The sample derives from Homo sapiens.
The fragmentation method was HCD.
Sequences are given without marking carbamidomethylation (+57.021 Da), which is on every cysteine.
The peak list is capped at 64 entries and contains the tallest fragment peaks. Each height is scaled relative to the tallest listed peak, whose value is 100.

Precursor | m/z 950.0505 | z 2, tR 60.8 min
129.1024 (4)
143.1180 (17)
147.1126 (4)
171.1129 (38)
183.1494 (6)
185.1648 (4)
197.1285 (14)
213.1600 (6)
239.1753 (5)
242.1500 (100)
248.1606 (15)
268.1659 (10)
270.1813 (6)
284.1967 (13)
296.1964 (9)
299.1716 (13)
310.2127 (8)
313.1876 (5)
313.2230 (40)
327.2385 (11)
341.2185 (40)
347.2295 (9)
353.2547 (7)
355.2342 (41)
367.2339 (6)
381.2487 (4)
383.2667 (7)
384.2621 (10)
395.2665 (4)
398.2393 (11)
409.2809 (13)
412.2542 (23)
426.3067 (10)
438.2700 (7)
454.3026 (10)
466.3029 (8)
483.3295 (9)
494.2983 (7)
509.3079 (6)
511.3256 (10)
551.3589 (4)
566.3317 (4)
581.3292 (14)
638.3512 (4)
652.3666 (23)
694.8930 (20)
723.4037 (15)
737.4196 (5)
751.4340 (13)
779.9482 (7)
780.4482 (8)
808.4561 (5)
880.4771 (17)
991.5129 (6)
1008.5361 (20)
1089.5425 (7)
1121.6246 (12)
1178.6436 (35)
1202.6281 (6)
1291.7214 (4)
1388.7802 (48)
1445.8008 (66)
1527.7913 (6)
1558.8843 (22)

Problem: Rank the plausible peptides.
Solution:
- VAAVLGPLGLQEVASFVTK, 99%

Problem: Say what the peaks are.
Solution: 147.1126 [y1], 248.1606 [y2], 347.2295 [y3], 494.2983 [y4], 581.3292 [y5], 652.3666 [y6], 751.4340 [y7], 880.4771 [y8], 1008.5361 [y9], 1121.6246 [y10], 1178.6436 [y11], 1291.7214 [y12], 1388.7802 [y13], 694.8930 [y13 2+], 1445.8008 [y14], 723.4037 [y14 2+], 1558.8843 [y15], 779.9482 [y15 2+], 171.1129 [b2], 242.1500 [b3], 341.2185 [b4], 454.3026 [b5], 511.3256 [b6], 129.1024 [y1-H2O], 991.5129 [y9-NH3], 143.1180 [a2], 313.2230 [a4], 426.3067 [a5], 483.3295 [a6], 185.1648 [internal-VL-CO], 213.1600 [internal-VL], 268.1659 [internal-LGP], 270.1813 [internal-VLG], 284.1967 [internal-AVL], 299.1716 [internal-GLQ], 355.2342 [internal-AAVL], 367.2339 [internal-VLGP], 381.2487 [internal-LGPL], 412.2542 [internal-LGLQ], 509.3079 [internal-PLGLQ], 638.3512 [internal-PLGLQE], 780.4482 [y15 2+ M+1]

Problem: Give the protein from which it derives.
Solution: Thiamine-triphosphatase (THTPA, Q9BU02), residues 106 to 124.

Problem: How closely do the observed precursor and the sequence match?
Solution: Computed m/z 950.0511, giving -0.7 ppm error.

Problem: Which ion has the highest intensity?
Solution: What appears at m/z 242.1500 is b3, namely the first 3 residues (VAA), charge 1+.